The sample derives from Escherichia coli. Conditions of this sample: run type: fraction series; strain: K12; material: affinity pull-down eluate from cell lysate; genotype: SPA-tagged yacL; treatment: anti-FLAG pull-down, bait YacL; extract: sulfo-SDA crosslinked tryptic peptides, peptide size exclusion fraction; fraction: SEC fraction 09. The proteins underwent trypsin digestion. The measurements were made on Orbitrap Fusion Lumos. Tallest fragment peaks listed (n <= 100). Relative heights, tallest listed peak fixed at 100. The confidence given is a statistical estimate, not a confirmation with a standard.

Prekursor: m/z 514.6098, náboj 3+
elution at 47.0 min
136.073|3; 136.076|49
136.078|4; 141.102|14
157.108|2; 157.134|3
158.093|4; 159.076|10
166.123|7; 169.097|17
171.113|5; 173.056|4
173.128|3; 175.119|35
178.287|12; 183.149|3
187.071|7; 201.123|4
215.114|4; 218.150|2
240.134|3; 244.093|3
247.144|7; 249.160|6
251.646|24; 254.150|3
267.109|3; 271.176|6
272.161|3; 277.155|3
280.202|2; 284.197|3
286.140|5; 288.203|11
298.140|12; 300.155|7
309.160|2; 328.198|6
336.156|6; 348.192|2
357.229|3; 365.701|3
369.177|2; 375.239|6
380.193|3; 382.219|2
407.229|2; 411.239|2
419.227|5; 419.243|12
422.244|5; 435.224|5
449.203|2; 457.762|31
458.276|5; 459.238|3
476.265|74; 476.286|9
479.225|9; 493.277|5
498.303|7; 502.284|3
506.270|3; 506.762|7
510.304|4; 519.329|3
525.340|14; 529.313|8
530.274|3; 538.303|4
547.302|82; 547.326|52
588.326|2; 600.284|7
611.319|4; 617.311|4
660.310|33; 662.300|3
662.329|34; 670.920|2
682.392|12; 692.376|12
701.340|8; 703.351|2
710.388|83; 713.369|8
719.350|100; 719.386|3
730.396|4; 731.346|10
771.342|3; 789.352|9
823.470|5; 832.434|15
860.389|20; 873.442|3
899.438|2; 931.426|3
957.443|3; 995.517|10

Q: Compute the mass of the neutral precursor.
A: Mass (neutral) 1540.808 Da, computed as (m/z − 1.00728) × 3.

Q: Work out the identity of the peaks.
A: 136.076 [Y immonium] | 157.108 [y1-H2O] | 158.093 [y1-NH3] | 159.076 [internal DA-CO] | 171.113 [internal LG] | 173.056 [internal GD] | 173.128 [internal VT-CO] | 175.119 [y1] | 187.071 [internal DA] | 201.123 [internal VT] | 244.093 [internal GDA] | 247.144 [internal FV] | 249.160 [internal YL-CO] | 254.150 [internal VTA-H2O] | 271.176 [y2-NH3] | 272.161 [internal VTA] | 277.155 [internal YL] | 286.140 [internal LGD] | 288.203 [y2] | 336.156 [internal TAY] | 348.192 [internal FVT] | 357.229 [b3-H2O] | 375.239 [b3] | 419.227 [internal FVTA] | 419.243 [y3] | 435.224 [internal VTAY] | 449.203 [internal YLGD] | 458.276 [b4-H2O] | 459.238 [y4-NH3] | 476.265 [y4] | 476.286 [b4] | 519.329 [a5] | 529.313 [b5-H2O] | 530.274 [y5-NH3] | 547.302 [y5] | 547.326 [b5] | 662.329 [y6] | 682.392 [a6] | 692.376 [b6-H2O] | 701.340 [y7-H2O] | 710.388 [b6] | 719.350 [y7] | 823.470 [b7] | 832.434 [y8] | 995.517 [b9]

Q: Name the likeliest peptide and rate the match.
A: KFVTAYLGDAGMLR
Certainty: 99%
Close rivals: n/a

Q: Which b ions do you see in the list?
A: b3, b4, b5, b6, b7 and b9.